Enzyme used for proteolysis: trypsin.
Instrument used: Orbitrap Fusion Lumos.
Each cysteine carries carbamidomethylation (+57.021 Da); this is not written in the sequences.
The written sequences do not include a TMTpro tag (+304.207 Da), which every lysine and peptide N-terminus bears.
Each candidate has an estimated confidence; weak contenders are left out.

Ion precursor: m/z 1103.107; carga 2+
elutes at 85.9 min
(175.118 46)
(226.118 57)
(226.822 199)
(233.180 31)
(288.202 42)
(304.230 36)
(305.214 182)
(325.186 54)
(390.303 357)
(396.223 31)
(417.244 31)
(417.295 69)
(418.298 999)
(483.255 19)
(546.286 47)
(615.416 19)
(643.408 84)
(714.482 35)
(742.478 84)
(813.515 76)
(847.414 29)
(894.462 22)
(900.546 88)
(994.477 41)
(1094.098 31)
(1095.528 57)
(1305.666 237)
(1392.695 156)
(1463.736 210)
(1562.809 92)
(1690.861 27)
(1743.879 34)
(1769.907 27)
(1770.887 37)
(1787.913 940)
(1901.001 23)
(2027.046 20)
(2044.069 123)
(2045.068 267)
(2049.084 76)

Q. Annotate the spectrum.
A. y1 (175.118), y2 (288.202), y3 (417.244), y4 (546.286), y7 (847.414), y8 (994.477), y9 (1095.528), y11 (1305.666), y12 (1392.695), y13 (1463.736), y14 (1562.809), y15 (1690.861), y16 (1787.913), y16++ (894.462), b1 (418.298), b3 (643.408), b4 (742.478), b5 (813.515), b6 (900.546), y16-H2O (1769.907), y16-NH3 (1770.887), a1 (390.303), a3 (615.416), a4 (714.482), prec-H2O++ (1094.098), internal PQ (226.118), internal PQV (325.186), internal PQVA (396.223), internal PQVAS (483.255), cleaved tag (305.214)

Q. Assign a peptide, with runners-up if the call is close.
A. LPQVASPLTFATEEEIR
Estimated confidence: 99%
Other candidates: nothing close